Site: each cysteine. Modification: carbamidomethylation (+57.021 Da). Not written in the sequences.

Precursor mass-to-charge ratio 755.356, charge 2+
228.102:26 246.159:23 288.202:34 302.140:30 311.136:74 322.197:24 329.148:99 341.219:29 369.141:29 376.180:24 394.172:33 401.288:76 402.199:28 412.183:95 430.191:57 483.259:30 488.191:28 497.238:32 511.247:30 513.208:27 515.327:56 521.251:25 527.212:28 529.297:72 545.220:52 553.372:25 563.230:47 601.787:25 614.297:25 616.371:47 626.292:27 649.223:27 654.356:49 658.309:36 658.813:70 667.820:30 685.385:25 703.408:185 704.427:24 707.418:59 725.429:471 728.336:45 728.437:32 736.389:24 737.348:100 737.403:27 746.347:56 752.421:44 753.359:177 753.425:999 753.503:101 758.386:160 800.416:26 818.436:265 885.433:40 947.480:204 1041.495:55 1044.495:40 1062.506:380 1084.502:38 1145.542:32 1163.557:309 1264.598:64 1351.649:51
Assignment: TGSTTDEDSTNLIR
Conf.: 99%
Modified residues: none; Chemical formula: C59H100N18O28; Calculated mass: 1508.6954 Da; Matched intensity: 37%; Bonds covered: 10 of 13; Protein match: Sister-chromatid cohesion protein 3 (SCC3, O82265); Location: 488-501; Species: Arabidopsis thaliana; Measured neutral mass: 1508.697 Da; Order not fixed by the main ion series: T1-S3, I13-R14
Peak labels: 288.202 [y2] | 329.148 [b4-H2O] | 341.219 [int. NLI] | 401.288 [y3] | 430.191 [b5-H2O] | 515.327 [y4] | 545.220 [b6-H2O] | 563.230 [b6] | 616.371 [y5] | 703.408 [y6] | 746.347 [precursor-H2O^2] | 800.416 [y7-H2O] | 818.436 [y7] | 947.480 [y8] | 1044.495 [y9-H2O] | 1062.506 [y9] | 1145.542 [y10-H2O] | 1163.557 [y10] | 1264.598 [y11]

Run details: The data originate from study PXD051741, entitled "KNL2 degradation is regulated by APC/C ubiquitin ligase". The sample originates from Arabidopsis thaliana. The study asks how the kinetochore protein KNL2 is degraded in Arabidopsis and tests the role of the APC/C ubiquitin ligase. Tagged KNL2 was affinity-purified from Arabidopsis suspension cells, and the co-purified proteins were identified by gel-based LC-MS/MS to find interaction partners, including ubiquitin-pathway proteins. Digest: trypsin. Data were collected on maXis.